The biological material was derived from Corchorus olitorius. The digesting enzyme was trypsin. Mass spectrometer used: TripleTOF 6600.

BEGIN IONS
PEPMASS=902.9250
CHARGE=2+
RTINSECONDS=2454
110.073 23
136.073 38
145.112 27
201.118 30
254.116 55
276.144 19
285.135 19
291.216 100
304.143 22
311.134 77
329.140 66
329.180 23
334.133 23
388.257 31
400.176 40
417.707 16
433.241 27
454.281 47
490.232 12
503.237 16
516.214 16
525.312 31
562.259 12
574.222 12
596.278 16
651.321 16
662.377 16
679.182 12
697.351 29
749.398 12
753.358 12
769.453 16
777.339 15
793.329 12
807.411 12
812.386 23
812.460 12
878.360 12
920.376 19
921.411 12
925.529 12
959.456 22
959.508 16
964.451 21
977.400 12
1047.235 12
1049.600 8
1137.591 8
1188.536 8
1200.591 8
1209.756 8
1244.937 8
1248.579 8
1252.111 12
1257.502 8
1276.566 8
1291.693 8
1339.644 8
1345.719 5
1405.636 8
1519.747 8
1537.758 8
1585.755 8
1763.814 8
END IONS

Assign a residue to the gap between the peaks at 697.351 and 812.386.
The spacing of 115.035 matches aspartate (D), whose residue mass is 115.027.

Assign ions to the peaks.
mz,ion
291.22,y1 +K[+144.1021]
454.28,y2 +Y
525.31,y3 +A
697.35,y5 +GD
812.39,y6 +D
959.46,y7 +F
329.14,b4
400.18,b5 +A
254.12,b3-18
311.13,b4-18
136.07,Y immonium

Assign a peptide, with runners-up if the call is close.
[+42.0106]-AGTGAFADIFDGDAYK[+144.1021]
Certainty: 99%

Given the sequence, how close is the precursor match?
Calculated m/z: 902.9291; error: -4.6 ppm.

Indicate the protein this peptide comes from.
NADP-dependent glyceraldehyde-3-phosphate dehydrogenase (COLO4_18782, A0A1R3J7Y7), residues 2 to 17.

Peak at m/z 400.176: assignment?
The signal at m/z 400.176 corresponds to b5, namely the first 5 residues (AGTGA), charge 1+.